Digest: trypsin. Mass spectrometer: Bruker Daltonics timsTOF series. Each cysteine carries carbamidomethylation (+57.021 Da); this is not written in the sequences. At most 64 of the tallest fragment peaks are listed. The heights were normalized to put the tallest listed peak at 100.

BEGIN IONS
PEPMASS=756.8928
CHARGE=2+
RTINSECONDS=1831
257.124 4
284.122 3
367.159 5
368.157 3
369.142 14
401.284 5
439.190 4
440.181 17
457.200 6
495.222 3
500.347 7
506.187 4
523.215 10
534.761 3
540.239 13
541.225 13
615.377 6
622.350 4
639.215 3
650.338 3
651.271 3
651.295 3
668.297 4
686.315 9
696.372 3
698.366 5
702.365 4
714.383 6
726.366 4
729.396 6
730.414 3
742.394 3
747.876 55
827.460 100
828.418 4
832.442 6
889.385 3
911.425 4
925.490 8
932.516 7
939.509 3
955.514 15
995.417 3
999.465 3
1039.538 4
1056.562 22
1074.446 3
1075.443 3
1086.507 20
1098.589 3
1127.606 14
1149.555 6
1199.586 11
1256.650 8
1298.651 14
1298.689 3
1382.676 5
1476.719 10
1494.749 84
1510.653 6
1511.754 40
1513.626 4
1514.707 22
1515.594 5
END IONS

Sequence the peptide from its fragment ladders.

Precursor: m/z 756.8928; charge: 2+; neutral mass: 1511.771 Da.

y ladder, starting at 19.018 for water plus a proton, read from the C-terminus:
y? 401.284: +382.266 = an unread stretch
y? 500.347: +99.063 = V
y? 615.377: +115.030 = D
y? 730.414: +115.037 = D
y? 827.460: +97.046 = P
y? 955.514: +128.054 = Q
y? 1056.562: +101.048 = T
y? 1127.606: +71.044 = A
y? 1256.650: +129.044 = E
Intact peptide (MH+) less the final y ion: 256.13 = tentatively Q + Q

The b ions, taken from the N-terminus, build up from a proton (1.007):
b2 257.124: +256.117 = tentatively Q + Q
b4 457.200: +200.076 = maybe A + E; order not shown
b6 686.315: +229.115 = maybe Q + T; order not shown

The steps fix [256.117 Da]EATQPDDV[382.266 Da], where a mass stands for residues that they leave open.

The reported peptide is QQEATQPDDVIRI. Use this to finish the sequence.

QQ accounts for the 256.117 gap (calc. 256.117).
IRI accounts for the 382.266 gap (calc. 382.269).
Peptide mass: 1511.758 Da (calculated).

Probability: 90%
Peak annotations:
257.12  b2
368.16  b3-H2O
369.14  b3-NH3
401.28  y3
439.19  b4-H2O
440.18  b4-NH3
457.20  b4
500.35  y4
540.24  b5-H2O
541.23  b5-NH3
615.38  y5
668.30  b6-H2O
686.32  b6
730.41  y6
747.88  p-H2O²⁺
827.46  y7
955.51  y8
995.42  b9-H2O
1039.54  y9-NH3
1056.56  y9
1127.61  y10
1256.65  y11